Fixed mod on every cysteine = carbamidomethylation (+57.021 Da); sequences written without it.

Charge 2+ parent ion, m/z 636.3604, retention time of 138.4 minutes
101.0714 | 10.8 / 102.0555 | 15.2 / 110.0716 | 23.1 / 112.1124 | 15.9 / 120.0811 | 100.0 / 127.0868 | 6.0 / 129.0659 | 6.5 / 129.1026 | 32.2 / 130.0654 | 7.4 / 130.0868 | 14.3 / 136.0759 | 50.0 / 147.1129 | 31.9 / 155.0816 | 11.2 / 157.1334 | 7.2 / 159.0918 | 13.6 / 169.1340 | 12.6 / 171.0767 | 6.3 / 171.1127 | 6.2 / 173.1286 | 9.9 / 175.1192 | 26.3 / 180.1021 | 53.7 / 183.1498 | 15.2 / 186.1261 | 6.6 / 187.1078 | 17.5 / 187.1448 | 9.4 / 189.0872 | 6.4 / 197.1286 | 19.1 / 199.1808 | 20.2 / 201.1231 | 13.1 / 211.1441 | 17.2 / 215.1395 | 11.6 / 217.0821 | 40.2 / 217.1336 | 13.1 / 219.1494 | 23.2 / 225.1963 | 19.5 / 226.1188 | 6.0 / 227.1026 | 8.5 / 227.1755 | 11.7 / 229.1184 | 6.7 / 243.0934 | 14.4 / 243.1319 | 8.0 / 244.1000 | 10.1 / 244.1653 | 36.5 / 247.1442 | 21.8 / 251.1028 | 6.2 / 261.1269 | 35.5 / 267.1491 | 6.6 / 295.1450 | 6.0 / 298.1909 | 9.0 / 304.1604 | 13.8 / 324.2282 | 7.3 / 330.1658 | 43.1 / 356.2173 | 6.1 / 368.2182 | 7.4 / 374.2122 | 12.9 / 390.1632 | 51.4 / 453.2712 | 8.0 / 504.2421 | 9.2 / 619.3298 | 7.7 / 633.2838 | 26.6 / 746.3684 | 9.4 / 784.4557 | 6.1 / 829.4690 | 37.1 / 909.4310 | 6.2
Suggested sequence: TDLIPLLETEK
How sure: 99%
Could also be: none close
Modifications: none; Formula: C57H98N12O20; Explained intensity: 20%; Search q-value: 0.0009; Protein: Zinc finger protein tra-4 (tra-4, Q20709); Location: 73-83; Species: Caenorhabditis elegans; Residues the ladder does not order: T1-D2, P5-L6, L7-E10
Assigned peaks:
102.06	imm E
129.10	y1-H2O+
130.09	y1-NH3+
147.11	y1+
189.09	a2+
217.08	b2+
330.17	b3+
619.33	y5+
829.47	y7+

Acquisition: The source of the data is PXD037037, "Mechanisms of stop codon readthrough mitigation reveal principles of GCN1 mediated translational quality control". Species listed for the study: Caenorhabditis elegans and Homo sapiens. Proteins were subjected to digestion with trypsin. Measured on Q Exactive HF (HCD).